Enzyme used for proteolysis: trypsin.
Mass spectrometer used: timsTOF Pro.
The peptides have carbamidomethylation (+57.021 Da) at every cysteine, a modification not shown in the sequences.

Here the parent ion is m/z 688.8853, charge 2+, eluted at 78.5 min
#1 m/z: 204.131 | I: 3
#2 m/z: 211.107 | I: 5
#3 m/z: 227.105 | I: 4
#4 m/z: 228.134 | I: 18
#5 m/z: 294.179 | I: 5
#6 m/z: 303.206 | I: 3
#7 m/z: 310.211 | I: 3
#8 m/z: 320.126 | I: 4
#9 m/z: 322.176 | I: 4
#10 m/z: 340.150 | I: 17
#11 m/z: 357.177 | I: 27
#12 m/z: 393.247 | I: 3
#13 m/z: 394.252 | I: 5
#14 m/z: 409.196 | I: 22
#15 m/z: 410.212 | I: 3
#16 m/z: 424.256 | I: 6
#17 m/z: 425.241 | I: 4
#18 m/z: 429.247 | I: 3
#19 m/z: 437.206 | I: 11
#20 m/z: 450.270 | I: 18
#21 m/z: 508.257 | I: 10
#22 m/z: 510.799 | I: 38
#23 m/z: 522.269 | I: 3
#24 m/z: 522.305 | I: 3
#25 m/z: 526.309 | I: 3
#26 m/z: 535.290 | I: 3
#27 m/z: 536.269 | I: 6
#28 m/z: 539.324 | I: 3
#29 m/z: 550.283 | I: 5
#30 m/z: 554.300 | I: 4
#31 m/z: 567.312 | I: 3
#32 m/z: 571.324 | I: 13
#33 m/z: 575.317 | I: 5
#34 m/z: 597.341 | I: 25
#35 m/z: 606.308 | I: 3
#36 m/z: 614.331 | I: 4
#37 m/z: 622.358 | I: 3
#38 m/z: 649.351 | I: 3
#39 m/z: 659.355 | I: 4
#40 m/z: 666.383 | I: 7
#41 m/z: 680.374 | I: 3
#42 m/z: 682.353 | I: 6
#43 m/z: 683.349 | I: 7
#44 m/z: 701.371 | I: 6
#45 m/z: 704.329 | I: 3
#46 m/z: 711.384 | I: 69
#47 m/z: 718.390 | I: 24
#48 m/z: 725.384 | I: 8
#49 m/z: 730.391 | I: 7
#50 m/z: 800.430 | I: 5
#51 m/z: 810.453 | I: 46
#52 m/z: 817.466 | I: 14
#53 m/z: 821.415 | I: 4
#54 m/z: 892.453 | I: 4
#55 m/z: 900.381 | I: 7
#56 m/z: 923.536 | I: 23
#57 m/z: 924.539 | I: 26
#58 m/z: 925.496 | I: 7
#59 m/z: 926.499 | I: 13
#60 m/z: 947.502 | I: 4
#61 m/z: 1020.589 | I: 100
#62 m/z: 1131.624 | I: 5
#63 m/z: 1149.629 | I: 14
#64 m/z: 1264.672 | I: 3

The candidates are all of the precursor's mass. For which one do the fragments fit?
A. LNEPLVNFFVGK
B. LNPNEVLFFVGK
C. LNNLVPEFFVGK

LNEPLVNFFVGK, option A. b and y ion matches: 15 for A, 7 for B and 7 for C.

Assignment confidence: almost certain
Fragment assignments: 1020.59 (y9), 711.38 (y6), 810.45 (y7), 510.80 (y9++), 357.18 (b3), 924.54 (y8 M+1), 597.34 (y5), 718.39 (internal PLVNFF), 923.54 (y8), 228.13 (b2), 450.27 (y4), 340.15 (b3-NH3), 1149.63 (y10), 571.32 (internal PLVNF), 437.21 (b4-NH3), 508.26 (internal VNFF), 666.38 (b6), 424.26 (internal PLVN), 211.11 (b2-NH3), 550.28 (b5-NH3), 1131.62 (y10-H2O), 575.32 (y10++), 227.11 (internal EP), 303.21 (y3), 649.35 (b6-NH3), 310.21 (internal PLV), 567.31 (b5), 680.37 (p-NH3++), 204.13 (y2)